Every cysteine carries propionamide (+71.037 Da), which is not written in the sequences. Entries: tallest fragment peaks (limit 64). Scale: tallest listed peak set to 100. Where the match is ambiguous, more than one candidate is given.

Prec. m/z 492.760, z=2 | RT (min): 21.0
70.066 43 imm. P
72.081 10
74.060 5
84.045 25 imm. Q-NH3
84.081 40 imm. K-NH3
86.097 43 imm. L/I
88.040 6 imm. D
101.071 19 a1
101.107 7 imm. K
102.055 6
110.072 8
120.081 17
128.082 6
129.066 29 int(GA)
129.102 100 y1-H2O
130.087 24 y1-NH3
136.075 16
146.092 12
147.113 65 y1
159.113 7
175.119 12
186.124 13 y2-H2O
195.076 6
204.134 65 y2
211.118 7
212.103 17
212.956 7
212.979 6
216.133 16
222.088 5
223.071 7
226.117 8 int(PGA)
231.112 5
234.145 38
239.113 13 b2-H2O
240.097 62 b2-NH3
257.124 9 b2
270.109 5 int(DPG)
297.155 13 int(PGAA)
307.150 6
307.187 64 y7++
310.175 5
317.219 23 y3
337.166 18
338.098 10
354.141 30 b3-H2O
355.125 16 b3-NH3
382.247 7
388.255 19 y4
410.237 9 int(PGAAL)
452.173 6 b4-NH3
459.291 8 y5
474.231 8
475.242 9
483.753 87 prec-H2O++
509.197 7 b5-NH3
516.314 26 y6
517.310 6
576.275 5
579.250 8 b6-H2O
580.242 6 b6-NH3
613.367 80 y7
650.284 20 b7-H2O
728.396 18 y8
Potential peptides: {"QQDPGAALGK": "99%"}
Calculated monoisotopic mass: 983.5036 Da; Bonds covered: 8 of 9; Source protein: Acyl-CoA synthetase short-chain family member 3, mitochondrial (ACSS3, A7MB45); Location: 401-410; Organism: Bos taurus; Precursor neutral mass: 983.505 Da; Residues whose order the peaks leave open: none

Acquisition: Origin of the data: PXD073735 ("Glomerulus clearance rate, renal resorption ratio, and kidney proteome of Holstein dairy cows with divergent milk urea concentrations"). organism=Bos taurus. Sample details: strain: German Holstein; material: kidney cortex and medulla; medium: total mixed ration, 15% crude protein. Digestion of the proteins employed trypsin. MS instrument: Q Exactive HF.